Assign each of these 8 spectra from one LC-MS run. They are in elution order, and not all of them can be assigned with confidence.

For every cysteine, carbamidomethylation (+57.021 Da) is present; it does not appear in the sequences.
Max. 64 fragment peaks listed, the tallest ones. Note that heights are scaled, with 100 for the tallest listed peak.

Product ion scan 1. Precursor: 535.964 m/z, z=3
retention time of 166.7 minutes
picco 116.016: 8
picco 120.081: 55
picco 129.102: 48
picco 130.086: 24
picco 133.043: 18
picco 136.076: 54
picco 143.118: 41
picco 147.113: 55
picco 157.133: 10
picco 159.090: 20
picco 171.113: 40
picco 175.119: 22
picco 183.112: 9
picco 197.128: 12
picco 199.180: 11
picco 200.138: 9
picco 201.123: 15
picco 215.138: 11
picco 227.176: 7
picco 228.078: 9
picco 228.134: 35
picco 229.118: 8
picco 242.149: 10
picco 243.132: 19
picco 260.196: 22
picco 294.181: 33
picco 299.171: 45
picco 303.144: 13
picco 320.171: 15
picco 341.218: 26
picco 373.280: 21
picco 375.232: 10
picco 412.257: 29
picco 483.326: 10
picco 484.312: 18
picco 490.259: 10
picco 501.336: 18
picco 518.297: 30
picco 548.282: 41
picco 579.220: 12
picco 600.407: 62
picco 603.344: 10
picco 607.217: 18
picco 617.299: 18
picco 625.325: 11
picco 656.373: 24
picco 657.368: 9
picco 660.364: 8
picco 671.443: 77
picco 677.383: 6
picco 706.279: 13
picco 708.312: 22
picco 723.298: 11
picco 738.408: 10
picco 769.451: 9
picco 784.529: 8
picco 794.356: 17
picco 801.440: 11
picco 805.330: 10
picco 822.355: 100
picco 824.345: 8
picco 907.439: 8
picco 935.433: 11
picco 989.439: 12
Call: YRLDCNLAVQLLK
Conf.: 99%
Annotated peaks:
picco 116.016: 8 "unknown"
picco 120.081: 55 "unknown"
picco 129.102: 48 "y1-18"
picco 130.086: 24 "y1-17"
picco 133.043: 18 "imm C(cam)"
picco 136.076: 54 "imm Y"
picco 143.118: 41 "int(AV-28)"
picco 147.113: 55 "y1"
picco 157.133: 10 "unknown"
picco 159.090: 20 "unknown"
picco 171.113: 40 "int(AV)"
picco 175.119: 22 "unknown"
picco 183.112: 9 "unknown"
picco 197.128: 12 "unknown"
picco 199.180: 11 "int(LL-28)"
picco 200.138: 9 "int(NL-28)"
picco 201.123: 15 "int(LD-28)"
picco 215.138: 11 "unknown"
picco 227.176: 7 "int(LL)"
picco 228.078: 9 "unknown"
picco 228.134: 35 "int(NL)"
picco 229.118: 8 "int(LD)"
picco 242.149: 10 "int(QL)"
picco 243.132: 19 "unknown"
picco 260.196: 22 "y2"
picco 294.181: 33 "unknown"
picco 299.171: 45 "int(NLA)"
picco 303.144: 13 "b2-17"
picco 320.171: 15 "b2"
picco 341.218: 26 "int(VQL)"
picco 373.280: 21 "y3"
picco 375.232: 10 "unknown"
picco 412.257: 29 "int(LAVQ)"
picco 483.326: 10 "y4-18"
picco 484.312: 18 "y4-17"
picco 490.259: 10 "unknown"
picco 501.336: 18 "y4"
picco 518.297: 30 "unknown"
picco 548.282: 41 "b4"
picco 579.220: 12 "unknown"
picco 600.407: 62 "y5"
picco 603.344: 10 "unknown"
picco 607.217: 18 "unknown"
picco 617.299: 18 "b10^2"
picco 625.325: 11 "unknown"
picco 656.373: 24 "unknown"
picco 657.368: 9 "unknown"
picco 660.364: 8 "unknown"
picco 671.443: 77 "y6"
picco 677.383: 6 "unknown"
picco 706.279: 13 "unknown"
picco 708.312: 22 "b5"
picco 723.298: 11 "unknown"
picco 738.408: 10 "unknown"
picco 769.451: 9 "unknown"
picco 784.529: 8 "y7"
picco 794.356: 17 "a6"
picco 801.440: 11 "unknown"
picco 805.330: 10 "b6-17"
picco 822.355: 100 "b6"
picco 824.345: 8 "unknown"
picco 907.439: 8 "a7"
picco 935.433: 11 "b7"
picco 989.439: 12 "unknown"

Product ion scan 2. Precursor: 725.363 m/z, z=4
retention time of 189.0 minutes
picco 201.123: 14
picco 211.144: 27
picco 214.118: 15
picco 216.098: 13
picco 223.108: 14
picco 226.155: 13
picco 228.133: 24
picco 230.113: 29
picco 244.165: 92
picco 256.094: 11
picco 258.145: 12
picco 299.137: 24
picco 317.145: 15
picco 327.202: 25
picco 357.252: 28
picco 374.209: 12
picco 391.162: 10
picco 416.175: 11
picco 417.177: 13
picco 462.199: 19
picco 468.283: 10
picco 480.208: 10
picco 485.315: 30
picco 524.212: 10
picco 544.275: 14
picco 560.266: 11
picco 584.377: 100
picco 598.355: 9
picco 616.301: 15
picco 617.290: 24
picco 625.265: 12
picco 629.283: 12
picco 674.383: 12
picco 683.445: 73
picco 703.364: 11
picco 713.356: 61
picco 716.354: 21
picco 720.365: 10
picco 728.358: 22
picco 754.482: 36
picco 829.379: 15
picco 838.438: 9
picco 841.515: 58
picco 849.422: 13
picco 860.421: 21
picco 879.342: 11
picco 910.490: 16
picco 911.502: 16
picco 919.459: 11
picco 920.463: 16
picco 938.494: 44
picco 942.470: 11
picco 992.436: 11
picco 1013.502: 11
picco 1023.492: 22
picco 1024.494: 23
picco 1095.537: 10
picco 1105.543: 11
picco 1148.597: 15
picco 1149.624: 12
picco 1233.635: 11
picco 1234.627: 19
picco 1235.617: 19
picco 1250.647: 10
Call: TGASYYGEQTLHYIATNGESAVVQLPK at M+1
Conf.: 50%
Competing matches: TGASYYGEQTLHYIATN[Deamidated]GESAVVQLPK (confidence 35%); TGASYYGEQ[Deamidated]TLHYIATNGESAVVQLPK (confidence 5%)
Annotated peaks for the first candidate:
picco 201.123: 14 "unknown"
picco 211.144: 27 "int(LP)"
picco 214.118: 15 "unknown"
picco 216.098: 13 "int(TN)"
picco 223.108: 14 "unknown"
picco 226.155: 13 "y2-18"
picco 228.133: 24 "int(VQ)"
picco 230.113: 29 "b3"
picco 244.165: 92 "y2"
picco 256.094: 11 "unknown"
picco 258.145: 12 "int(SAV)"
picco 299.137: 24 "b4-18"
picco 317.145: 15 "b4"
picco 327.202: 25 "int(VVQ)"
picco 357.252: 28 "y3"
picco 374.209: 12 "unknown"
picco 391.162: 10 "unknown"
picco 416.175: 11 "int(GEQT)"
picco 417.177: 13 "unknown"
picco 462.199: 19 "b5-18"
picco 468.283: 10 "y4-17"
picco 480.208: 10 "b5"
picco 485.315: 30 "unknown"
picco 524.212: 10 "unknown"
picco 544.275: 14 "unknown"
picco 560.266: 11 "unknown"
picco 584.377: 100 "y5"
picco 598.355: 9 "unknown"
picco 616.301: 15 "unknown"
picco 617.290: 24 "unknown"
picco 625.265: 12 "b6-18"
picco 629.283: 12 "unknown"
picco 674.383: 12 "unknown"
picco 683.445: 73 "y6"
picco 703.364: 11 "unknown"
picco 713.356: 61 "unknown"
picco 716.354: 21 "unknown"
picco 720.365: 10 "unknown"
picco 728.358: 22 "unknown"
picco 754.482: 36 "y7"
picco 829.379: 15 "unknown"
picco 838.438: 9 "unknown"
picco 841.515: 58 "y8"
picco 849.422: 13 "unknown"
picco 860.421: 21 "unknown"
picco 879.342: 11 "unknown"
picco 910.490: 16 "unknown"
picco 911.502: 16 "y17-18^2"
picco 919.459: 11 "unknown"
picco 920.463: 16 "unknown"
picco 938.494: 44 "unknown"
picco 942.470: 11 "unknown"
picco 992.436: 11 "unknown"
picco 1013.502: 11 "unknown"
picco 1023.492: 22 "unknown"
picco 1024.494: 23 "unknown"
picco 1095.537: 10 "unknown"
picco 1105.543: 11 "unknown"
picco 1148.597: 15 "unknown"
picco 1149.624: 12 "unknown"
picco 1233.635: 11 "unknown"
picco 1234.627: 19 "unknown"
picco 1235.617: 19 "unknown"
picco 1250.647: 10 "unknown"

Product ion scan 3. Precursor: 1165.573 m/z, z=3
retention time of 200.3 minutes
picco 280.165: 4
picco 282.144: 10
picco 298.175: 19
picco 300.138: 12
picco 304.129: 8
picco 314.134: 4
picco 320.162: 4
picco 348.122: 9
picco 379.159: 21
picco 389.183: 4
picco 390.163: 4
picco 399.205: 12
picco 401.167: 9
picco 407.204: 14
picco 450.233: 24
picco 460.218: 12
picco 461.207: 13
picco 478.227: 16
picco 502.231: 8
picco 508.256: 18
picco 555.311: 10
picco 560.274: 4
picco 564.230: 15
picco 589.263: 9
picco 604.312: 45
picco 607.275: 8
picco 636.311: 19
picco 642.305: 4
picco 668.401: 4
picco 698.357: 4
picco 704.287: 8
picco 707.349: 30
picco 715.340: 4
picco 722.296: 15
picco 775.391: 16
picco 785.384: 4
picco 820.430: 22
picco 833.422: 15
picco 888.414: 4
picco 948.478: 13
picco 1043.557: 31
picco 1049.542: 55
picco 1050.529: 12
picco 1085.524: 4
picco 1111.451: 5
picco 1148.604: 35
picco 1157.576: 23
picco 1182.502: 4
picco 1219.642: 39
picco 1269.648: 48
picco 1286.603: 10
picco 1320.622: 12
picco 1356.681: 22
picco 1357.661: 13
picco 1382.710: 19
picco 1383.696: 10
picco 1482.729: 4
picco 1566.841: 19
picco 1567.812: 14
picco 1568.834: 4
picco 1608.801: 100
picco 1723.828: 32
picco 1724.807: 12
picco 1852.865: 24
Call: AMPVPTTPEFQSPVTTDQ[Deamidated]PISPEPITQPSCIK
Conf.: 70%
Competing matches: AMPVPTTPEFQSPVTTDQPISPEPITQPSCIK at M+1 (confidence 15%); anything else (confidence 15%)
The extra dalton could be deamidation or an isotope peak.
Annotated peaks for the first candidate:
picco 280.165: 4 "int(VPT-18)"
picco 282.144: 10 "unknown"
picco 298.175: 19 "int(VPT)"
picco 300.138: 12 "b3"
picco 304.129: 8 "unknown"
picco 314.134: 4 "int(SPE)"
picco 320.162: 4 "unknown"
picco 348.122: 9 "unknown"
picco 379.159: 21 "unknown"
picco 389.183: 4 "unknown"
picco 390.163: 4 "unknown"
picco 399.205: 12 "b4"
picco 401.167: 9 "unknown"
picco 407.204: 14 "unknown"
picco 450.233: 24 "unknown"
picco 460.218: 12 "int(FQSP)"
picco 461.207: 13 "unknown"
picco 478.227: 16 "unknown"
picco 502.231: 8 "int(PEFQ)"
picco 508.256: 18 "unknown"
picco 555.311: 10 "unknown"
picco 560.274: 4 "unknown"
picco 564.230: 15 "unknown"
picco 589.263: 9 "int(PEFQS)"
picco 604.312: 45 "y5"
picco 607.275: 8 "unknown"
picco 636.311: 19 "unknown"
picco 642.305: 4 "unknown"
picco 668.401: 4 "unknown"
picco 698.357: 4 "b7"
picco 704.287: 8 "unknown"
picco 707.349: 30 "unknown"
picco 715.340: 4 "y6-17"
picco 722.296: 15 "unknown"
picco 775.391: 16 "y14-17^2"
picco 785.384: 4 "unknown"
picco 820.430: 22 "unknown"
picco 833.422: 15 "y7"
picco 888.414: 4 "unknown"
picco 948.478: 13 "unknown"
picco 1043.557: 31 "y9"
picco 1049.542: 55 "unknown"
picco 1050.529: 12 "unknown"
picco 1085.524: 4 "unknown"
picco 1111.451: 5 "unknown"
picco 1148.604: 35 "unknown"
picco 1157.576: 23 "unknown"
picco 1182.502: 4 "unknown"
picco 1219.642: 39 "unknown"
picco 1269.648: 48 "y11"
picco 1286.603: 10 "b12"
picco 1320.622: 12 "unknown"
picco 1356.681: 22 "y12"
picco 1357.661: 13 "unknown"
picco 1382.710: 19 "unknown"
picco 1383.696: 10 "unknown"
picco 1482.729: 4 "b14"
picco 1566.841: 19 "unknown"
picco 1567.812: 14 "unknown"
picco 1568.834: 4 "unknown"
picco 1608.801: 100 "unknown"
picco 1723.828: 32 "unknown"
picco 1724.807: 12 "unknown"
picco 1852.865: 24 "unknown"

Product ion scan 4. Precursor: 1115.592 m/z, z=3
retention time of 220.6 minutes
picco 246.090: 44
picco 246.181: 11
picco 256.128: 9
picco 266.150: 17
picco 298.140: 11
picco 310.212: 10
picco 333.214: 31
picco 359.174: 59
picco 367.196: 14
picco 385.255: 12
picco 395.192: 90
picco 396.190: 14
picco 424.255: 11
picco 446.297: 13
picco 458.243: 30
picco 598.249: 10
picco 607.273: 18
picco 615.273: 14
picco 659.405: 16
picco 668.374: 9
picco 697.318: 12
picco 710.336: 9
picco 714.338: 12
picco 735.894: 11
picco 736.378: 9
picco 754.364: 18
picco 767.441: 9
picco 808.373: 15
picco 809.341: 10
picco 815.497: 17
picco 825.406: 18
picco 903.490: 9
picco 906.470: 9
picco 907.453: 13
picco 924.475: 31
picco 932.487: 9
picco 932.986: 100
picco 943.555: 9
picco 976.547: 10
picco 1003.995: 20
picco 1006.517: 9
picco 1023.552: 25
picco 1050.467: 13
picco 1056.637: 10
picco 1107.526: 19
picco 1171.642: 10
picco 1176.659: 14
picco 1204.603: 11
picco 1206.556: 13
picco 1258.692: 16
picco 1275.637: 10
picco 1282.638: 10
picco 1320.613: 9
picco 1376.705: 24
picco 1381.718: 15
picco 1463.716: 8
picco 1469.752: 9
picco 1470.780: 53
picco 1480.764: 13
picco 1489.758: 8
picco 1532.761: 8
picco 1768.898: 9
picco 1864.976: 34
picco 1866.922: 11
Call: MNIVPIVNTNDAVVPPAEPN[Deamidated]SDLQGVNVISVK
Conf.: 90%
Annotated peaks:
picco 246.090: 44 "b2"
picco 246.181: 11 "y2"
picco 256.128: 9 "unknown"
picco 266.150: 17 "int(PPA)"
picco 298.140: 11 "int(PAE)"
picco 310.212: 10 "int(IVP)"
picco 333.214: 31 "y3"
picco 359.174: 59 "b3"
picco 367.196: 14 "unknown"
picco 385.255: 12 "unknown"
picco 395.192: 90 "int(PPAE)"
picco 396.190: 14 "unknown"
picco 424.255: 11 "int(NIVP)"
picco 446.297: 13 "y4"
picco 458.243: 30 "b4"
picco 598.249: 10 "unknown"
picco 607.273: 18 "int(PPAEPN[Deamidated])"
picco 615.273: 14 "unknown"
picco 659.405: 16 "y6"
picco 668.374: 9 "b6"
picco 697.318: 12 "unknown"
picco 710.336: 9 "unknown"
picco 714.338: 12 "unknown"
picco 735.894: 11 "y14^2"
picco 736.378: 9 "unknown"
picco 754.364: 18 "unknown"
picco 767.441: 9 "b7"
picco 808.373: 15 "unknown"
picco 809.341: 10 "unknown"
picco 815.497: 17 "y8"
picco 825.406: 18 "unknown"
picco 903.490: 9 "unknown"
picco 906.470: 9 "unknown"
picco 907.453: 13 "unknown"
picco 924.475: 31 "y18-17^2"
picco 932.487: 9 "unknown"
picco 932.986: 100 "y18^2"
picco 943.555: 9 "y9"
picco 976.547: 10 "unknown"
picco 1003.995: 20 "unknown"
picco 1006.517: 9 "unknown"
picco 1023.552: 25 "y20-17^2"
picco 1050.467: 13 "unknown"
picco 1056.637: 10 "y10"
picco 1107.526: 19 "unknown"
picco 1171.642: 10 "unknown"
picco 1176.659: 14 "unknown"
picco 1204.603: 11 "unknown"
picco 1206.556: 13 "unknown"
picco 1258.692: 16 "y12"
picco 1275.637: 10 "unknown"
picco 1282.638: 10 "b12"
picco 1320.613: 9 "unknown"
picco 1376.705: 24 "unknown"
picco 1381.718: 15 "b13"
picco 1463.716: 8 "unknown"
picco 1469.752: 9 "unknown"
picco 1470.780: 53 "y14"
picco 1480.764: 13 "b14"
picco 1489.758: 8 "unknown"
picco 1532.761: 8 "unknown"
picco 1768.898: 9 "unknown"
picco 1864.976: 34 "y18"
picco 1866.922: 11 "unknown"

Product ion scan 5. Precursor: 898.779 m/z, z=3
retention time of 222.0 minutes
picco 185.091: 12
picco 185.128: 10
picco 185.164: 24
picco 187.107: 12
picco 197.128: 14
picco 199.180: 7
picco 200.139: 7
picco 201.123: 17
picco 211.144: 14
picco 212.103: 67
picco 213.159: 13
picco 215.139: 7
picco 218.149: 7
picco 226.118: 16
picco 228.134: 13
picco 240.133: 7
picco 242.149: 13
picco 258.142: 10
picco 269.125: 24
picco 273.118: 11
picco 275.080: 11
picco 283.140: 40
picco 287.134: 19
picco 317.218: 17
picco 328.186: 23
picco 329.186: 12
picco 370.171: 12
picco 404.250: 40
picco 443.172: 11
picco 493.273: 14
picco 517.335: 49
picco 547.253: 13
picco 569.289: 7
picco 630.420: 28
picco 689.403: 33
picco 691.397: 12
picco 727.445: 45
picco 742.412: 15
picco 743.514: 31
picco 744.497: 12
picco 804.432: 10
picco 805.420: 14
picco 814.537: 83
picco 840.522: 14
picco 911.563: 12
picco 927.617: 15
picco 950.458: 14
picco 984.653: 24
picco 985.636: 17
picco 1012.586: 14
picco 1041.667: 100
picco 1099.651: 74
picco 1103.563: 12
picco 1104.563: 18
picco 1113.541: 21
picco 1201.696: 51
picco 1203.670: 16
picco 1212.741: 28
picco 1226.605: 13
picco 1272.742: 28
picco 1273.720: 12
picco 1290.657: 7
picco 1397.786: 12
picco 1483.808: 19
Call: GTQLM[Oxidation]NGTSMSSPNACGGIALILSGLK
Conf.: 95%
Competing matches: GTQLMNGTSM[Oxidation]SSPNACGGIALILSGLK (confidence 5%)
Same sequence; the site is what is uncertain.
Annotated peaks for the first candidate:
picco 185.091: 12 "int(SP)"
picco 185.128: 10 "int(IA)"
picco 185.164: 24 "unknown"
picco 187.107: 12 "unknown"
picco 197.128: 14 "unknown"
picco 199.180: 7 "unknown"
picco 200.139: 7 "unknown"
picco 201.123: 17 "int(LS)"
picco 211.144: 14 "unknown"
picco 212.103: 67 "int(PN)"
picco 213.159: 13 "unknown"
picco 215.139: 7 "unknown"
picco 218.149: 7 "unknown"
picco 226.118: 16 "unknown"
picco 228.134: 13 "int(GGI)"
picco 240.133: 7 "unknown"
picco 242.149: 13 "int(QL)"
picco 258.142: 10 "unknown"
picco 269.125: 24 "b3-18"
picco 273.118: 11 "int(NGT)"
picco 275.080: 11 "int(CGG)"
picco 283.140: 40 "int(PNA)"
picco 287.134: 19 "b3"
picco 317.218: 17 "y3"
picco 328.186: 23 "unknown"
picco 329.186: 12 "unknown"
picco 370.171: 12 "int(SPNA)"
picco 404.250: 40 "y4"
picco 443.172: 11 "int(PNAC)"
picco 493.273: 14 "unknown"
picco 517.335: 49 "y5"
picco 547.253: 13 "b5"
picco 569.289: 7 "unknown"
picco 630.420: 28 "y6"
picco 689.403: 33 "unknown"
picco 691.397: 12 "unknown"
picco 727.445: 45 "unknown"
picco 742.412: 15 "y15^2"
picco 743.514: 31 "y7"
picco 744.497: 12 "unknown"
picco 804.432: 10 "unknown"
picco 805.420: 14 "unknown"
picco 814.537: 83 "y8"
picco 840.522: 14 "unknown"
picco 911.563: 12 "unknown"
picco 927.617: 15 "y9"
picco 950.458: 14 "unknown"
picco 984.653: 24 "y10"
picco 985.636: 17 "unknown"
picco 1012.586: 14 "unknown"
picco 1041.667: 100 "y11"
picco 1099.651: 74 "unknown"
picco 1103.563: 12 "unknown"
picco 1104.563: 18 "unknown"
picco 1113.541: 21 "unknown"
picco 1201.696: 51 "y12"
picco 1203.670: 16 "unknown"
picco 1212.741: 28 "unknown"
picco 1226.605: 13 "unknown"
picco 1272.742: 28 "y13"
picco 1273.720: 12 "unknown"
picco 1290.657: 7 "unknown"
picco 1397.786: 12 "unknown"
picco 1483.808: 19 "y15"

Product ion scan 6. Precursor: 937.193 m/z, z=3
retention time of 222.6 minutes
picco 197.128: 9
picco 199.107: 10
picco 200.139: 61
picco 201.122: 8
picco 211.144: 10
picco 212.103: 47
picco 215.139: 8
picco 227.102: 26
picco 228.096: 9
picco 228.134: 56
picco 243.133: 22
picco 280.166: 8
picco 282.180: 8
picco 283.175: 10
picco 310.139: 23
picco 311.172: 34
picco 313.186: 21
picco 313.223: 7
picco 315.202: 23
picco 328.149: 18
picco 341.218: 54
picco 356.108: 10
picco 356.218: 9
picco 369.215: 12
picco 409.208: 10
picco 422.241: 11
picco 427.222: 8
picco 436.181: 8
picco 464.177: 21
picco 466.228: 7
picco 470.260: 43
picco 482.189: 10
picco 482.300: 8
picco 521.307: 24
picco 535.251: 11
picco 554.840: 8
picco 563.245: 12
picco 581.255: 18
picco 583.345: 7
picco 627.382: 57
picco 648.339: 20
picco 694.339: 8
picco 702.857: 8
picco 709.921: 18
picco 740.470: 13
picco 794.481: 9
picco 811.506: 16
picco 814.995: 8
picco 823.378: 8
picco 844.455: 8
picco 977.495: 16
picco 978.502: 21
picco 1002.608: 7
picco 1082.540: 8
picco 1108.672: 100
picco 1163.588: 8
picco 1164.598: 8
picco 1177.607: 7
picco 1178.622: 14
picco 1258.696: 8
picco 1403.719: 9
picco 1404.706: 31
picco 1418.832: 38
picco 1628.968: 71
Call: [Acetyl]-NLLEVSGPETVPLPNVPSIALPSKPAK
Conf.: 90%
Annotated peaks:
picco 197.128: 9 "unknown"
picco 199.107: 10 "unknown"
picco 200.139: 61 "y2-18"
picco 201.122: 8 "y2-17"
picco 211.144: 10 "unknown"
picco 212.103: 47 "unknown"
picco 215.139: 8 "unknown"
picco 227.102: 26 "unknown"
picco 228.096: 9 "unknown"
picco 228.134: 56 "unknown"
picco 243.133: 22 "unknown"
picco 280.166: 8 "unknown"
picco 282.180: 8 "int(ALP)"
picco 283.175: 10 "unknown"
picco 310.139: 23 "int(PET-18)"
picco 311.172: 34 "int(PNV)"
picco 313.186: 21 "int(PSK)"
picco 313.223: 7 "unknown"
picco 315.202: 23 "y3"
picco 328.149: 18 "int(PET)"
picco 341.218: 54 "unknown"
picco 356.108: 10 "unknown"
picco 356.218: 9 "int(LLE)"
picco 369.215: 12 "int(PSIA)"
picco 409.208: 10 "unknown"
picco 422.241: 11 "int(PLPN)"
picco 427.222: 8 "int(PETV)"
picco 436.181: 8 "unknown"
picco 464.177: 21 "unknown"
picco 466.228: 7 "unknown"
picco 470.260: 43 "unknown"
picco 482.189: 10 "unknown"
picco 482.300: 8 "int(PSIAL)"
picco 521.307: 24 "int(PLPNV)"
picco 535.251: 11 "unknown"
picco 554.840: 8 "y11^2"
picco 563.245: 12 "unknown"
picco 581.255: 18 "unknown"
picco 583.345: 7 "unknown"
picco 627.382: 57 "y6"
picco 648.339: 20 "unknown"
picco 694.339: 8 "unknown"
picco 702.857: 8 "unknown"
picco 709.921: 18 "y14^2"
picco 740.470: 13 "y7"
picco 794.481: 9 "y8-17"
picco 811.506: 16 "y8"
picco 814.995: 8 "y16^2"
picco 823.378: 8 "unknown"
picco 844.455: 8 "unknown"
picco 977.495: 16 "unknown"
picco 978.502: 21 "unknown"
picco 1002.608: 7 "unknown"
picco 1082.540: 8 "b10"
picco 1108.672: 100 "y11"
picco 1163.588: 8 "b11-18"
picco 1164.598: 8 "b11-17"
picco 1177.607: 7 "unknown"
picco 1178.622: 14 "unknown"
picco 1258.696: 8 "unknown"
picco 1403.719: 9 "unknown"
picco 1404.706: 31 "unknown"
picco 1418.832: 38 "y14"
picco 1628.968: 71 "y16"

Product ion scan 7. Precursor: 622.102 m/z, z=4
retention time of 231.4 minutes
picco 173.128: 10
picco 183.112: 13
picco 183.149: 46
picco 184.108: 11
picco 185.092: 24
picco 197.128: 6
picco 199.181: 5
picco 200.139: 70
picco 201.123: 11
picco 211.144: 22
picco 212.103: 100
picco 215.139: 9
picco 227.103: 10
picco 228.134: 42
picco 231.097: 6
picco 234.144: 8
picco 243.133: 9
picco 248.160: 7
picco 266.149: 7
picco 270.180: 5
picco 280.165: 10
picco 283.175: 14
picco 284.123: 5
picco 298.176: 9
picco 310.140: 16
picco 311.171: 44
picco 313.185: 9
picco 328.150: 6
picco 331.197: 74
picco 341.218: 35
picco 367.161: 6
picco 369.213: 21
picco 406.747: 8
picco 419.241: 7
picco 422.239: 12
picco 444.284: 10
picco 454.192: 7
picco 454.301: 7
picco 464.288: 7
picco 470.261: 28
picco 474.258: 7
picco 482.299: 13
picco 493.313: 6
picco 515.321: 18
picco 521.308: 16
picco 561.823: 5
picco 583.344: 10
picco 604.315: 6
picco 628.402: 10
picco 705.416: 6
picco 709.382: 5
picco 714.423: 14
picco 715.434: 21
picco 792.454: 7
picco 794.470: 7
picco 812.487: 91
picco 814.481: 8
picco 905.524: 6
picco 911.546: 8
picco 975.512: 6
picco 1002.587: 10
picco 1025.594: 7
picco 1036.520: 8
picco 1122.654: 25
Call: NLLEISGPETVPLPNVPSIALPSK
Conf.: 99%
Annotated peaks:
picco 173.128: 10 "int(IS-28)"
picco 183.112: 13 "int(IS-18)"
picco 183.149: 46 "int(PL-28)"
picco 184.108: 11 "int(PN-28)"
picco 185.092: 24 "int(PS)"
picco 197.128: 6 "int(VP)"
picco 199.181: 5 "unknown"
picco 200.139: 70 "a2"
picco 201.123: 11 "int(IS)"
picco 211.144: 22 "int(PL)"
picco 212.103: 100 "int(PN)"
picco 215.139: 9 "int(LE-28)"
picco 227.103: 10 "int(PE)"
picco 228.134: 42 "b2"
picco 231.097: 6 "int(ET)"
picco 234.144: 8 "y2"
picco 243.133: 9 "int(LE)"
picco 248.160: 7 "unknown"
picco 266.149: 7 "unknown"
picco 270.180: 5 "unknown"
picco 280.165: 10 "int(TVP-18)"
picco 283.175: 14 "unknown"
picco 284.123: 5 "int(GPE)"
picco 298.176: 9 "int(TVP)"
picco 310.140: 16 "int(PET-18)"
picco 311.171: 44 "int(PNV)"
picco 313.185: 9 "y3-18"
picco 328.150: 6 "int(PET)"
picco 331.197: 74 "y3"
picco 341.218: 35 "b3"
picco 367.161: 6 "unknown"
picco 369.213: 21 "int(PSIA)"
picco 406.747: 8 "y8^2"
picco 419.241: 7 "unknown"
picco 422.239: 12 "int(PLPN)"
picco 444.284: 10 "y4"
picco 454.192: 7 "unknown"
picco 454.301: 7 "unknown"
picco 464.288: 7 "unknown"
picco 470.261: 28 "b4"
picco 474.258: 7 "unknown"
picco 482.299: 13 "int(PSIAL)"
picco 493.313: 6 "unknown"
picco 515.321: 18 "y5"
picco 521.308: 16 "int(PLPNV)"
picco 561.823: 5 "y11^2"
picco 583.344: 10 "b5"
picco 604.315: 6 "unknown"
picco 628.402: 10 "y6"
picco 705.416: 6 "unknown"
picco 709.382: 5 "b7-18"
picco 714.423: 14 "unknown"
picco 715.434: 21 "y7"
picco 792.454: 7 "unknown"
picco 794.470: 7 "y8-18"
picco 812.487: 91 "y8"
picco 814.481: 8 "unknown"
picco 905.524: 6 "unknown"
picco 911.546: 8 "unknown"
picco 975.512: 6 "unknown"
picco 1002.587: 10 "unknown"
picco 1025.594: 7 "y10"
picco 1036.520: 8 "b10-18"
picco 1122.654: 25 "y11"

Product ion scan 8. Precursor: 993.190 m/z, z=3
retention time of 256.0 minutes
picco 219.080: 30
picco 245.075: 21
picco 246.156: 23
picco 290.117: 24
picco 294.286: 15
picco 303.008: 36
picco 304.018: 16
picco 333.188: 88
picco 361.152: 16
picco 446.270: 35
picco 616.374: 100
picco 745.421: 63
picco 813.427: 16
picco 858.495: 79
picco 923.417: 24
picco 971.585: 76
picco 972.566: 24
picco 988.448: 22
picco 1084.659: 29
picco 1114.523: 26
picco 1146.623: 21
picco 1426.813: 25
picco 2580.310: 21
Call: M[Oxidation]AAAFNTTVAALEDELTQLILEGLISAR
Conf.: 90%
Annotated peaks:
picco 219.080: 30 "b2"
picco 245.075: 21 "int(ED)"
picco 246.156: 23 "y2"
picco 290.117: 24 "b3"
picco 294.286: 15 "unknown"
picco 303.008: 36 "unknown"
picco 304.018: 16 "unknown"
picco 333.188: 88 "y3"
picco 361.152: 16 "b4"
picco 446.270: 35 "y4"
picco 616.374: 100 "y6"
picco 745.421: 63 "y7"
picco 813.427: 16 "unknown"
picco 858.495: 79 "y8"
picco 923.417: 24 "b9"
picco 971.585: 76 "y9"
picco 972.566: 24 "unknown"
picco 988.448: 22 "unknown"
picco 1084.659: 29 "y10"
picco 1114.523: 26 "unknown"
picco 1146.623: 21 "unknown"
picco 1426.813: 25 "unknown"
picco 2580.310: 21 "unknown"

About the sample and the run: Source species: Homo sapiens. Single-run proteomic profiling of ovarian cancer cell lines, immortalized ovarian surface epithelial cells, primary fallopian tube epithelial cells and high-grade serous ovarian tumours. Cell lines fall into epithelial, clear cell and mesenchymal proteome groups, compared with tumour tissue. Conditions of this sample: material: cell line; strain: OVSAHO. The peptides result from digestion with trypsin. Note that fragmentation was by HCD.